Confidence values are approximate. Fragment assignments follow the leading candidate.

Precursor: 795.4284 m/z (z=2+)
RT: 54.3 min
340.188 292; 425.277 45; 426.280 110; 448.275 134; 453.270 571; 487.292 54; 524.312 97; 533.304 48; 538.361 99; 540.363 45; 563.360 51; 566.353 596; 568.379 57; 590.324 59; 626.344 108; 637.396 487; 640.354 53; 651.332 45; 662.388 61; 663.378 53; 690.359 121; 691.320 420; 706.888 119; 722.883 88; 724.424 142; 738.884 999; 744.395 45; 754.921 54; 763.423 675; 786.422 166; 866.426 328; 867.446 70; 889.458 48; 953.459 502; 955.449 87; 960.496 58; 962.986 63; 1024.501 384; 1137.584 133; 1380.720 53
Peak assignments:
y4	448.275
y8	866.426
y9	953.459
y10	1024.501
y11	1137.584
y13^2	690.359
y14^2	738.884
b3	340.188
b4	453.270
b5	566.353
b6	637.396
b7	724.424
y9-64	889.458
y10-64	960.496
y14-64^2	706.888
b8-18	763.423
a4	425.277
a5	538.361
prec-18^2	786.422
Candidate: IPELLASGM(+15.99)VDSLTK
How sure: 99%
Mods: oxidation on M9; Error: +2.5 ppm; Source protein: Leukocyte elastase inhibitor (SERPINB1, Q1JPB0); Species: Bos taurus; Precursor neutral mass: 1588.842 Da; Order not fixed by the main ion series: G8-D11, S12-K15

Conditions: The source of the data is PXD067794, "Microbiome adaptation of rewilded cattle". The sample under study is from Bos taurus. Experimental condition: material: feces; setting: rewilded free-ranging herd, forest and coastal foraging; extract: microbial cell protein, in-gel tryptic digest. The peptides come from proteins digested with trypsin. For these measurements the instrument was timsTOF Pro.